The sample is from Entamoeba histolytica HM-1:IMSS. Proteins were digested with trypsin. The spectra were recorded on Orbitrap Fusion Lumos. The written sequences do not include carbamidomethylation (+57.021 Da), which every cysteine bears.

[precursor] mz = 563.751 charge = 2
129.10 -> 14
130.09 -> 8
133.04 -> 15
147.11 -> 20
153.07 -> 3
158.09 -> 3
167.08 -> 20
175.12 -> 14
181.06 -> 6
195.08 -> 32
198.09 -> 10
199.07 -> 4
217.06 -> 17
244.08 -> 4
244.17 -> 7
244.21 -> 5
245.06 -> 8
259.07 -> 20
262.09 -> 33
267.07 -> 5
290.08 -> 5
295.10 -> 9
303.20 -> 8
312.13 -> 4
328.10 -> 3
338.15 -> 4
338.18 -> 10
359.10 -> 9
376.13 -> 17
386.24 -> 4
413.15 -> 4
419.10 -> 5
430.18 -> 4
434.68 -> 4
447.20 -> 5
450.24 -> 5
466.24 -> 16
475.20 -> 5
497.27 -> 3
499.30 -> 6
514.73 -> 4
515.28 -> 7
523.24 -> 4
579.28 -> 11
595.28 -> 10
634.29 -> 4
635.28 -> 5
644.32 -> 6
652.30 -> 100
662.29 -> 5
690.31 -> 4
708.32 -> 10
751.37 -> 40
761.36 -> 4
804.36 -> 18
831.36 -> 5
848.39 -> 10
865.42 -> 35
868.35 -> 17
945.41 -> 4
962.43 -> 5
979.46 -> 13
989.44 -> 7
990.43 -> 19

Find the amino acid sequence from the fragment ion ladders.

Precursor record: m/z 563.751 | charge 2+ | neutral mass 1125.487 Da.

Series: y; read from: C-terminus; start: water plus a proton (19.018):
y1 175.12: +156.10 = R
y2 338.18: +163.06 = Y
y3 466.24: +128.06 = Q
y4 595.28: +129.04 = E
y5 652.30: +57.02 = G
y6 751.37: +99.07 = V
y7 865.42: +114.05 = N
y8 979.46: +114.04 = N
From the last y ion up to MH+: 147.03 = M(+15.99)

b ladder (N-terminus first), start = proton (1.007):
b2 262.09: +261.08 = maybe C(+57.02) + T, or M(+15.99) + N; order not shown
b3 376.13: +114.04 = N
b4 475.20: +99.07 = V

The assignment is M[+15.9949]NNVGEQYR, and calculation gives its mass as 1125.487 Da.

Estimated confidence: firm
What each peak is: [(158.09, "y1-NH3"), (175.12, "y1"), (198.09, "b2-CH4SO"), (244.08, "b2-H2O"), (245.06, "b2-NH3"), (262.09, "b2"), (312.13, "b3-CH4SO"), (338.18, "y2"), (359.10, "b3-NH3"), (376.13, "b3"), (447.20, "a4"), (466.24, "y3"), (475.20, "b4"), (595.28, "y4"), (634.29, "y5-H2O"), (635.28, "y5-NH3"), (652.30, "y5"), (751.37, "y6"), (848.39, "y7-NH3"), (865.42, "y7"), (962.43, "y8-NH3"), (979.46, "y8")]